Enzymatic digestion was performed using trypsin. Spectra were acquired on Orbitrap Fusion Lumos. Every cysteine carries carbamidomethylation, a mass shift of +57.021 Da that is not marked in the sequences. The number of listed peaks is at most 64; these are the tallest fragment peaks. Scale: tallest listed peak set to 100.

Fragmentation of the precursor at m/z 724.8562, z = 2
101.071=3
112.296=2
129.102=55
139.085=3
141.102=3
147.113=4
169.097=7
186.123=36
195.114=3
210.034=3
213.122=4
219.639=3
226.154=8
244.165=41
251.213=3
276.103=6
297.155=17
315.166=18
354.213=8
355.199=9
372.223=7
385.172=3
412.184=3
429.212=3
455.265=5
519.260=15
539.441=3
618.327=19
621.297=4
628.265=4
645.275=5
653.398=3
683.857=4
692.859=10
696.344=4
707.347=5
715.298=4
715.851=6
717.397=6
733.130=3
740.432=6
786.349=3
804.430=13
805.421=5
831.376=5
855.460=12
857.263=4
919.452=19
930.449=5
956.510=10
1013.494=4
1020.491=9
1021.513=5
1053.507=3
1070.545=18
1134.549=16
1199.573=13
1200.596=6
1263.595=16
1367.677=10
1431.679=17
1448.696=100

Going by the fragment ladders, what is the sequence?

The precursor has m/z 724.8562 and charge 2+, which gives a neutral mass of 1447.698 Da.

y ladder, read from the C-terminal end, beginning with water plus a proton (19.018):
y1 147.113: +128.095 = K
y2 244.165: +97.052 = P
y3 372.223: +128.058 = Q
y4 519.260: +147.037 = M(+15.99)
y5 618.327: +99.067 = V
y6 717.397: +99.070 = V
y7 804.430: +87.033 = S
y8 919.452: +115.022 = D
y9 1020.491: +101.039 = T
y10 1134.549: +114.058 = N
y11 1263.595: +129.046 = E
MH+ minus the last y ion: 185.11 = a mass that would fit G + K

From the N-terminus, the b series, with one proton (1.007) as its origin:
b2 186.123: +185.116 = a mass that would fit G + K
b3 315.166: +129.043 = E
b4 429.212: +114.046 = N
b6 645.275: +216.063 = a mass that would fit D + T, or E + S
b8 831.376: +186.101 = a mass that would fit S + V
b9 930.449: +99.073 = V

Together the steps give <185.116>ENTDSVVM[+15.9949]QPK, with each open stretch written as its mass.

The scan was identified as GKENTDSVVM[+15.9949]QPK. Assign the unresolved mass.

GK accounts for the 185.116 gap (calc. 185.116).
Peptide mass: 1447.698 Da (calculated).

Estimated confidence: 99%
Fragment ions:
* 101.071 = imm Q
* 129.102 = y(1)-H2O
* 147.113 = y(1)
* 169.097 = b(2)-NH3
* 186.123 = b(2)
* 226.154 = y(2)-H2O
* 244.165 = y(2)
* 276.103 = M[+15.9949]Q internal
* 297.155 = b(3)-H2O
* 315.166 = b(3)
* 354.213 = y(3)-H2O
* 355.199 = y(3)-NH3
* 372.223 = y(3)
* 412.184 = b(4)-NH3
* 429.212 = b(4)
* 519.260 = y(4)
* 618.327 = y(5)
* 628.265 = b(6)-NH3
* 645.275 = b(6)
* 653.398 = y(6)-CH4SO
* 692.859 = prec-CH4SO^2+
* 696.344 = y(12)^2+
* 715.298 = b(7)-NH3
* 715.851 = prec-H2O^2+
* 717.397 = y(6)
* 740.432 = y(7)-CH4SO
* 804.430 = y(7)
* 831.376 = b(8)
* 855.460 = y(8)-CH4SO
* 919.452 = y(8)
* 930.449 = b(9)
* 1013.494 = b(10)-CH4SO
* 1020.491 = y(9)
* 1070.545 = y(10)-CH4SO
* 1134.549 = y(10)
* 1263.595 = y(11)
* 1448.696 = prec